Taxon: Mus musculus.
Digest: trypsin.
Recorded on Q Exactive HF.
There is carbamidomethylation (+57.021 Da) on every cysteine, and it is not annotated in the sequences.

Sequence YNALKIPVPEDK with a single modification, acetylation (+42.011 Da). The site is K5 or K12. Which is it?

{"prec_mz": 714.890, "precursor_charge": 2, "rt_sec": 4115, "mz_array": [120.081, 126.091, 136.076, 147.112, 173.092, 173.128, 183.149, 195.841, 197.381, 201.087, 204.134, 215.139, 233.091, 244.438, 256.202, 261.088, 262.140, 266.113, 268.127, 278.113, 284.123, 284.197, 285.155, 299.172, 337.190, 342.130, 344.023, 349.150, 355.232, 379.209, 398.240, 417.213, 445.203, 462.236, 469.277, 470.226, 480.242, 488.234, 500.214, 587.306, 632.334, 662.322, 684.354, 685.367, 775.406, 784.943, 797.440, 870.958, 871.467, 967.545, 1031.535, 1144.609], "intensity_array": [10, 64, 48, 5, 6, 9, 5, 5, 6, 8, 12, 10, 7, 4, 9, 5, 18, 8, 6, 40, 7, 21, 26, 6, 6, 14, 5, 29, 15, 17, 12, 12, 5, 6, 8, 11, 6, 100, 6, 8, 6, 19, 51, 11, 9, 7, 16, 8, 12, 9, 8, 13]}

The observation of y2 at 262.140, y4 at 488.234 and y6 at 684.354 is consistent with K5 and inconsistent with K12. The modification is placed on K5, which gives YNALK[Acetyl]IPVPEDK.

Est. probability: 99%
Marked peaks: 126.091: imm K(ac)-17, 136.076: imm Y, 147.112: y1, 256.202: int LK[Acetyl]-28, 261.088: b2-17, 262.140: y2, 278.113: b2, 284.197: int LK[Acetyl], 299.172: int NAL, 342.130: int PED, 349.150: b3, 355.232: int ALK[Acetyl], 445.203: b4-17, 462.236: b4, 469.277: int NALK[Acetyl], 470.226: y4-18, 488.234: y4, 587.306: y5, 632.334: b5, 684.354: y6, 797.440: y7, 967.545: y8